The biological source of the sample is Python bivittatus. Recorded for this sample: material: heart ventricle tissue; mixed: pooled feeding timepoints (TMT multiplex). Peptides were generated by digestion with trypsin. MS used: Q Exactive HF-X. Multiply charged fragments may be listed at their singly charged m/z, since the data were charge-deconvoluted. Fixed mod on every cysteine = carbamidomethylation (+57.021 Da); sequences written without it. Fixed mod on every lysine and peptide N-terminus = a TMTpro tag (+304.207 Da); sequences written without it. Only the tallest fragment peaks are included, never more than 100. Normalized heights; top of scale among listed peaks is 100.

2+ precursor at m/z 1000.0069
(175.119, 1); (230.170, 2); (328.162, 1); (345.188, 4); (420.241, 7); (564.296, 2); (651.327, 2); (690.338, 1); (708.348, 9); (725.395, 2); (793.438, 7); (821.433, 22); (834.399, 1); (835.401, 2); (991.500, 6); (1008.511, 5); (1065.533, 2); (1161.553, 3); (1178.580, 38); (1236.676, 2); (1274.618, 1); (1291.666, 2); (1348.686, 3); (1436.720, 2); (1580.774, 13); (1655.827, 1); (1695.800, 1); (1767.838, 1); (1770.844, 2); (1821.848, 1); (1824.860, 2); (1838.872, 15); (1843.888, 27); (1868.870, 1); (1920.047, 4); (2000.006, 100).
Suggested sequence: DGSSGIP[Oxidation]GP[Oxidation]P[Oxidation]GPP[Oxidation]GLP[Oxidation]GR [0.70]
Marked peaks: 175.119: y1 +R | 345.188: y3 +P[Oxidation]G | 725.395: y7 | 1008.511: y10 +P[Oxidation]P[Oxidation]G | 1065.533: y11 +G | 1178.580: y12 +P[Oxidation] | 1291.666: y13 +I | 1348.686: y14 +G | 420.241: b1 +D | 564.296: b3 +GS | 651.327: b4 +S | 708.348: b5 +G | 821.433: b6 +I | 991.500: b8 +P[Oxidation]G | 1274.618: b11 +P[Oxidation]P[Oxidation]G | 328.162: y3-NH3 | 1161.553: y12-NH3 | 690.338: b5-H2O | 793.438: a6